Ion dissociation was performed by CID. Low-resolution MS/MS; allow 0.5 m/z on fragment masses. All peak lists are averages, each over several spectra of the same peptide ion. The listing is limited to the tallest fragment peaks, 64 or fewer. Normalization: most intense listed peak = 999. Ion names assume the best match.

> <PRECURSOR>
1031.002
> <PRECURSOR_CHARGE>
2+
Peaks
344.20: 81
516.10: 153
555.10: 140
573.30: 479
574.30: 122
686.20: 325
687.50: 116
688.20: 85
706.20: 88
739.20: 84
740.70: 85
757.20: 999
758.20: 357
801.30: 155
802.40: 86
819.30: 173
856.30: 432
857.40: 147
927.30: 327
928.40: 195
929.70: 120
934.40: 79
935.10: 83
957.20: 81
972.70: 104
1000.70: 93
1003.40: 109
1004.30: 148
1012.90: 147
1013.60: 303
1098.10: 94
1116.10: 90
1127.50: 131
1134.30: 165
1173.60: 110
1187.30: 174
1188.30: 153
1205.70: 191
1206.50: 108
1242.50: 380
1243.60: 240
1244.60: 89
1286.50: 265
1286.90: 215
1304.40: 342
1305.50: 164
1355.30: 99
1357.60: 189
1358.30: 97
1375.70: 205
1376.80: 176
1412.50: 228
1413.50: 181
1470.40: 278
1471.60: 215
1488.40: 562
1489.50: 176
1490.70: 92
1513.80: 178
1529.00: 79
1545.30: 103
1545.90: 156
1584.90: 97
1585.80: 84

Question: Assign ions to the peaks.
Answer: 344.20 -> y3, 516.10 -> y5, 573.30 -> y6, 686.20 -> y7, 757.20 -> y8, 856.30 -> y9, 927.30 -> y10, 1127.50 -> y12, 1242.50 -> y13, 1412.50 -> y15, 1513.80 -> y16, 1584.90 -> y17, 706.20 -> b7, 819.30 -> b8, 934.40 -> b9, 1134.30 -> b11, 1304.40 -> b13, 1375.70 -> b14, 1488.40 -> b15, 739.20 -> y8-H2O, 688.20 -> b7-H2O, 801.30 -> b8-H2O, 1003.40 -> b10-H2O, 1187.30 -> b12-H2O, 1286.50 -> b13-H2O, 1357.60 -> b14-H2O, 555.10 -> y6-H2O or y12-H2O 2+, 574.30 -> y6 M+1, 758.20 -> y8 M+1, 802.40 -> b8-H2O M+1, 857.40 -> y9 M+1, 928.40 -> y10 M+1, 1188.30 -> b12-H2O M+1, 1243.60 -> y13 M+1, 1305.50 -> b13 M+1, 1376.80 -> b14 M+1, 1413.50 -> y15 M+1, 1489.50 -> b15 M+1, 1585.80 -> y17 M+1

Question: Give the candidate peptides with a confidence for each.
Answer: EFAEATGIDSLAVAIGTAHGM 99%

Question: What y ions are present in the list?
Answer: y3, y5, y6, y7, y8, y9, y10, y12, y13, y15, y16 and y17.

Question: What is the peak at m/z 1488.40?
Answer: m/z 1488.40 = b15; the first 15 residues (EFAEATGIDSLAVAI), charge 1+.

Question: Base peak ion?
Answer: mz=757.20; ion=y8; description=the last 8 residues (AIGTAHGM), charge 1+